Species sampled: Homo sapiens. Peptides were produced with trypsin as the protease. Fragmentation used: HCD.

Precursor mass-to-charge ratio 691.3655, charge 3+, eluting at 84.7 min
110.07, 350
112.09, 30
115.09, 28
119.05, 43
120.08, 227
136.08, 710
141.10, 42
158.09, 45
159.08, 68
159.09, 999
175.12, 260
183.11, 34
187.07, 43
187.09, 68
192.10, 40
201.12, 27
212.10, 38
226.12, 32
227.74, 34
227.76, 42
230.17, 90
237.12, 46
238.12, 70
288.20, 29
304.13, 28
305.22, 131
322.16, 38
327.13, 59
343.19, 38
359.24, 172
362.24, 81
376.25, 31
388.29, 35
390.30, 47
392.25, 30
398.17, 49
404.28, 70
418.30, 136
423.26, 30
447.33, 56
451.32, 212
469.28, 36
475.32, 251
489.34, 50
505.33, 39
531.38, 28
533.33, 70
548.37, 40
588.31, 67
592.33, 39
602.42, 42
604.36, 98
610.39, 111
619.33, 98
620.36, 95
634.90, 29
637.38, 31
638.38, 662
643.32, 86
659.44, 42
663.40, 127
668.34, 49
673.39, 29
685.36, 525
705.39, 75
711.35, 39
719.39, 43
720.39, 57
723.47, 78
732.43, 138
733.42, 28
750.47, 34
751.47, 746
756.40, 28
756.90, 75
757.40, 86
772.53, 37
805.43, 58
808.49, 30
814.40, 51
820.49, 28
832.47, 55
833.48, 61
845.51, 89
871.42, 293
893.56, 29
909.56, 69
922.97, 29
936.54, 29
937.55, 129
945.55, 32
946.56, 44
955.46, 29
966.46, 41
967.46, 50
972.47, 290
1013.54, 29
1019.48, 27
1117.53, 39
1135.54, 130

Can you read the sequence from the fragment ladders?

The precursor has m/z 691.3655 and charge 3+, which gives a neutral mass of 2071.075 Da.

Start at 19.018 (water plus a proton) and follow the y series from the C-terminus:
y1 175.12: +156.10 = R
y2 288.20: +113.08 = L/I
y3 359.24: +71.04 = A
y5 588.31: +229.07 = a gap that may be D + N (this step gives no order)
y6 685.36: +97.05 = P
y7 814.40: +129.04 = E
y8 871.42: +57.02 = G
y9 972.47: +101.05 = T
y10 1135.54: +163.07 = Y
The gap from the last y ion to the whole peptide (MH+) is 936.54, which corresponds to a gap, not read here

From a start of one proton (1.007), the b ions read from the N-terminal end:
b1 362.24: +361.23 = G with the terminal +304.21
b2 475.32: +113.08 = L/I
b3 638.38: +163.06 = Y
b4 751.47: +113.09 = L/I
b5 937.55: +186.08 = W

From these steps alone: [TMTpro]-GLYLWYTGEP<gap 229.07>ALR. Any L could be I.

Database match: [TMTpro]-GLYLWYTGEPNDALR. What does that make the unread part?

ND weighs 229.070, for the gap of 229.07.
Whole peptide: calculated 2071.070 Da, measured 2071.075.

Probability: 99%
Peak assignments: Imm-R-NH3 (112.09), Imm-Y (136.08), y1-NH3+ (158.09), internal TG (159.08), Imm-W (159.09), y1+ (175.12), internal GE (187.07), internal PN (212.10), y2+ (288.20), cleaved tag (305.22), internal PND (327.13), y6++ (343.19), y3+ (359.24), b1+ (362.24), internal GEPN (398.17), a2+ (447.33), b2+ (475.32), y5+ (588.31), a3+ (610.39), b3+ (638.38), y6-NH3+ (668.34), y6+ (685.36), a4+ (723.47), b4+ (751.47), y7+ (814.40), y8+ (871.42), a5+ (909.56), b5+ (937.55), y9+ (972.47), y10-H2O+ (1117.53), y10+ (1135.54)